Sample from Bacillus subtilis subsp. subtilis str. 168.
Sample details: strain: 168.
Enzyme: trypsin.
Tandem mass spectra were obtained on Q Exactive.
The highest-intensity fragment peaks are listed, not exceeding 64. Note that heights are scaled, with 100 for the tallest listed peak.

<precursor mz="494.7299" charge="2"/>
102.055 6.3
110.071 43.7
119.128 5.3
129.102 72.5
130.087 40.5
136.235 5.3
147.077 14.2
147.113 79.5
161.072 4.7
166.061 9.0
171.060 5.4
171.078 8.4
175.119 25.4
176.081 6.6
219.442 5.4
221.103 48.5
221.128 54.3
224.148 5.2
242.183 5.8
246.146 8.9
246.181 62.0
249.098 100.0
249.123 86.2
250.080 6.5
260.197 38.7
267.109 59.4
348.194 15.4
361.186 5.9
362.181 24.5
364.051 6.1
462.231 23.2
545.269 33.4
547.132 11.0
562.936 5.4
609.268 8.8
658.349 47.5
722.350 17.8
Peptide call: EHLM(ox)TGER
How sure: very high, 99%
Formula: C39H65N13O15S; Explained intensity: 39%; Bonds covered: 5 of 7; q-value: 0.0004; Protein: Uncharacterized acyl-CoA thioester hydrolase YkhA (ykhA, P49851); Order taken from the database: E1-H2, G6-E7
Fragment assignments:
ion	m/z
y1	175.119
y3	361.186
y4	462.231
y5	609.268
y6	722.350
b2	267.109
y5-CH4SO	545.269
y6-CH4SO	658.349
b2-H2O	249.098
b3-H2O	362.181
a1	102.055
immonium H	110.071